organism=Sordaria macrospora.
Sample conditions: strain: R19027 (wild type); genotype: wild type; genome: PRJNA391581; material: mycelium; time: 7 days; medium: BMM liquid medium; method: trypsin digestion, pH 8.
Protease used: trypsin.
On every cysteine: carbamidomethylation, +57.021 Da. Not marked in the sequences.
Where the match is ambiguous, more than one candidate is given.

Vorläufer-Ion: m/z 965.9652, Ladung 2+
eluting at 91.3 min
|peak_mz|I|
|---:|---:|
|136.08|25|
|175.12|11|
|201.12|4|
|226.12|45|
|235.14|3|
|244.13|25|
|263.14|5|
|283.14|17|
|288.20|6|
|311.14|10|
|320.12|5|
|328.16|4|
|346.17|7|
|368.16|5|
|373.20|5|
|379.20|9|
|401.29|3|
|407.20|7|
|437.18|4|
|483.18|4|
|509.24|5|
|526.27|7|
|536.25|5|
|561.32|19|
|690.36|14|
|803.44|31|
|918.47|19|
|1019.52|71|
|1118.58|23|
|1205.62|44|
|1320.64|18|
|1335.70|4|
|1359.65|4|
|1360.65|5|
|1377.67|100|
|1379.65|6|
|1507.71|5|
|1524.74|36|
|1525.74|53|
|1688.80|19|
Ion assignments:
| m/z | ion |
|---|---|
| 175.12 | y1 +R |
| 288.20 | y2 +L |
| 401.29 | y3 +L |
| 561.32 | y4 +C |
| 690.36 | y5 +E |
| 803.44 | y6 +L |
| 918.47 | y7 +D |
| 1019.52 | y8 +T |
| 1118.58 | y9 +V |
| 1205.62 | y10 +S |
| 1320.64 | y11 +D |
| 1377.67 | y12 +G |
| 1524.74 | y13 +F |
| 244.13 | b3 +GSV |
| 407.20 | b4 +Y |
| 1359.65 | y12-H2O |
| 1360.65 | y12-NH3 |
| 1507.71 | y13-NH3 |
| 226.12 | b3-H2O |
| 536.25 | b5-H2O |
| 379.20 | a4 |
| 201.12 | internal VT |
| 235.14 | internal VY-CO |
| 263.14 | internal VY |
| 283.14 | internal YF-CO |
| 311.14 | internal YF |
| 320.12 | internal FGD |
| 368.16 | internal YFG |
| 136.08 | imm Y |
| 1525.74 | y13 M+1 |
Top hit: GSVYFGDSVTDLECLLR
Estimated probability: 99%
PTMs: only the fixed ones; Chemical formula: C84H131N21O29S; Calculated monoisotopic mass: 1929.9142 Da; Precursor mass error: +0.8 ppm; Matched intensity: 91%; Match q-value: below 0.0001; Source protein: Uncharacterized protein (SMACR_00428, A0A8S8ZR55); Residues: 273-289; Taxon: Sordaria macrospora; Observed mass: 1929.916 Da; Order taken from the database: G1-V3